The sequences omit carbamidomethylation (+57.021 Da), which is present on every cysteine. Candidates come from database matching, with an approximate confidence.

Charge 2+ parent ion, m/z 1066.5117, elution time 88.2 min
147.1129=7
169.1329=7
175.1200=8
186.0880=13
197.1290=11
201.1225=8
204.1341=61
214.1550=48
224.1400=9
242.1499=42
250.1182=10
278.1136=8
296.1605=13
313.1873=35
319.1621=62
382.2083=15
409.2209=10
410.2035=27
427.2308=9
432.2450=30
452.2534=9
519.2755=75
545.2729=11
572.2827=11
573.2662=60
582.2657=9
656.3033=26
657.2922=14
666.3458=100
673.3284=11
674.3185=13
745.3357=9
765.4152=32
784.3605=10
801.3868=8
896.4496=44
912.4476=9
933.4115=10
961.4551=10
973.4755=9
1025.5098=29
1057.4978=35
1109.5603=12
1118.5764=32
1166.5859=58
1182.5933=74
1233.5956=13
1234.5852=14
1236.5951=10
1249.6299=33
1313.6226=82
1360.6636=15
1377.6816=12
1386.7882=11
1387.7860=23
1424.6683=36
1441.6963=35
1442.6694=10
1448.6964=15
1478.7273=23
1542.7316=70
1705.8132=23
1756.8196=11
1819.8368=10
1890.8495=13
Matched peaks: 147.11 y1 | 204.13 y2 | 319.16 y3 | 432.25 y4 | 519.28 y5 | 666.35 y6 | 765.42 y7 | 896.45 y8 | 1109.56 y11 | 1166.59 y12 | 1313.62 y13 | 1542.73 y15 | 1819.84 y17 | 242.15 b2 | 313.19 b3 | 427.23 b4 | 1249.63 y13-64 | 1377.68 y14-64 | 1424.67 y14-17 | 1478.73 y15-64 | 224.14 b2-18 | 296.16 b3-17 | 409.22 b4-18 | 410.20 b4-17 | 572.28 b5-18 | 573.27 b5-17 | 673.33 b6-18 | 674.32 b6-17 | 801.39 b7-18 | 214.16 a2 | 1057.50 precursor-18(2+) | 186.09 internal-AN | 201.12 internal-SL | 250.12 internal-NY-28 | 278.11 internal-NY
Leading candidate: QLANYTQM[Oxidation]GGGVMVFSLDGK [80%]; alternatively QLANYTQMGGGVM[Oxidation]VFSLDGK [15%]
Same sequence; the site is what is uncertain.

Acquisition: The sample comes from Methylocystis hydrogenophila. Sample conditions: strain: SC2; material: cells. The proteins were cleaved with trypsin. Mass spectrometer: Q Exactive.